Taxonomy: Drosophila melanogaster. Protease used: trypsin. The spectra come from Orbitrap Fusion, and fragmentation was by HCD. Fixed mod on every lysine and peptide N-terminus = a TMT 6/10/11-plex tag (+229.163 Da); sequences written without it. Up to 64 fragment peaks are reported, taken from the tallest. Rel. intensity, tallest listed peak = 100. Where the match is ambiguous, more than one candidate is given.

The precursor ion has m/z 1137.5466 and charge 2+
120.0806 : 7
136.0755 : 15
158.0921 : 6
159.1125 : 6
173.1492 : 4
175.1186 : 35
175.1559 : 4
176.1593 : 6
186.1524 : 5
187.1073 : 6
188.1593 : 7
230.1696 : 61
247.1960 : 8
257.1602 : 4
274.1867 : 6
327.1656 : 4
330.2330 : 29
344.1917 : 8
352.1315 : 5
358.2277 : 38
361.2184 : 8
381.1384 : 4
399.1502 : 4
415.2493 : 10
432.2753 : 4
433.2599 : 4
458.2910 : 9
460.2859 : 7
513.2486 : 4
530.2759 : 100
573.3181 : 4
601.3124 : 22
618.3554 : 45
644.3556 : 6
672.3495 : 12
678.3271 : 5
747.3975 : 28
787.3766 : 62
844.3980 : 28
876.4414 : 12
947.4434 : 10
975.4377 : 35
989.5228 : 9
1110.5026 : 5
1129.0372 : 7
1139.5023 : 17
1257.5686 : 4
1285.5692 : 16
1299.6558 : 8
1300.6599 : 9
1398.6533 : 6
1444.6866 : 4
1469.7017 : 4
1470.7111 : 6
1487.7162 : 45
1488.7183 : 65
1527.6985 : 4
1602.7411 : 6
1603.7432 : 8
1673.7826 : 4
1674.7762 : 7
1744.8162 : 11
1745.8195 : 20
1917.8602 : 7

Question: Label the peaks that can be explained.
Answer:
175.1186	y1
274.1867	y2
361.2184	y3
460.2859	y4
618.3554	y6
747.3975	y7
876.4414	y8
989.5228	y9
1299.6558	y11
1487.7162	y13
1602.7411	y14
1673.7826	y15
1744.8162	y16
358.2277	b1
415.2493	b2
530.2759	b3
601.3124	b4
672.3495	b5
787.3766	b6
844.3980	b7
975.4377	b8
1285.5692	b10
1398.6533	b11
1527.6985	b12
158.0921	y1-NH3
257.1602	y2-NH3
344.1917	y3-NH3
1469.7017	y13-H2O
513.2486	b3-NH3
330.2330	a1
573.3181	a4
644.3556	a5
947.4434	a8
1257.5686	a10
1129.0372	precursor-NH3(2+)
159.1125	int VS-CO
187.1073	int VS
352.1315	int GMY
120.0806	immonium F
136.0755	immonium Y
230.1696	whole tag
1300.6599	y11 isotope
1470.7111	y13-H2O isotope
1488.7183	y13 isotope
1603.7432	y14 isotope
1674.7762	y15 isotope
1745.8195	y16 isotope

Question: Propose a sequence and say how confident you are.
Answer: QGDAADGMYFIEEGTVSVR
Assignment confidence: 0.99
Other contenders: none

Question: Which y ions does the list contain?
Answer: y1, y2, y3, y4, y6, y7, y8, y9, y11, y13, y14, y15 and y16.

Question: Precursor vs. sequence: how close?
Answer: The theoretical m/z is 1137.5491, which gives an error of -2.2 ppm.

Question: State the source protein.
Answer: cAMP-dependent protein kinase type II regulatory subunit (Pka-R2, P81900), residues 272 to 290.